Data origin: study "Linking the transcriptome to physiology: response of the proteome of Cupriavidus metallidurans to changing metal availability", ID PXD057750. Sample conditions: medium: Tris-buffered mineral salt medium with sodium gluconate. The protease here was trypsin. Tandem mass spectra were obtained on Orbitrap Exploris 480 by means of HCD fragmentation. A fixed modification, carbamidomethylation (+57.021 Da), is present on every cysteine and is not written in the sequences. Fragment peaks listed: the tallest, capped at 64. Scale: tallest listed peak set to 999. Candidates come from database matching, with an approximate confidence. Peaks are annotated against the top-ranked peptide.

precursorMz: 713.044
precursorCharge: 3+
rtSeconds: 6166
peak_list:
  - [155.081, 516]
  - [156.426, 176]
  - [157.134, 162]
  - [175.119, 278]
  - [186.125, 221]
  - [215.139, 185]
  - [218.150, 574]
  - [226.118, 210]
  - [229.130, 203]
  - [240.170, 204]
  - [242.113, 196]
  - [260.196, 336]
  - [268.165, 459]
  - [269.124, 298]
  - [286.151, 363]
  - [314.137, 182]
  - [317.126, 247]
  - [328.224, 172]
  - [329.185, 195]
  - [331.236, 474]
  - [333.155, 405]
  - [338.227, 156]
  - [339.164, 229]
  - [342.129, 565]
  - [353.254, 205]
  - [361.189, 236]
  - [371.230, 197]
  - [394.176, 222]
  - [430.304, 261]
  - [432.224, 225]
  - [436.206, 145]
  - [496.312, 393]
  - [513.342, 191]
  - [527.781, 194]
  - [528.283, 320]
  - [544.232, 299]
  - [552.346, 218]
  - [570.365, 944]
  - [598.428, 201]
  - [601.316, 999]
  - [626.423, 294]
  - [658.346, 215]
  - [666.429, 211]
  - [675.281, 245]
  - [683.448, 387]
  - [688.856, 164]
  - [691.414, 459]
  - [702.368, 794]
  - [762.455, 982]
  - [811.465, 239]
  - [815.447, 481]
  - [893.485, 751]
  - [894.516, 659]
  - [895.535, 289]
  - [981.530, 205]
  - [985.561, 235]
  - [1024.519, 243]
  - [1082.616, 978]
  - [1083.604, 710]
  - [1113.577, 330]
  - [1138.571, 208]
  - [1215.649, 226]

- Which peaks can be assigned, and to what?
  m/z 218.150: y_2
m/z 331.236: y_3
m/z 430.304: y_4
m/z 691.414: y_6
m/z 762.455: y_7
m/z 893.485: y_8
m/z 1024.519: y_9
m/z 1138.571: y_10
m/z 570.365: b_6
m/z 811.465: b_9
m/z 1113.577: b_12
m/z 552.346: b_6-H2O
m/z 981.530: b_11-H2O
m/z 226.118: int APG
m/z 242.113: int PGS
m/z 317.126: int MAN
m/z 333.155: int ANF
m/z 361.189: int NFV
m/z 371.230: int IGVT
m/z 432.224: int ANFV
m/z 544.232: int PGSSTN

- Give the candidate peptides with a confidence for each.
  KIGVTAPGSSTNMMANFVLAK, probability 99%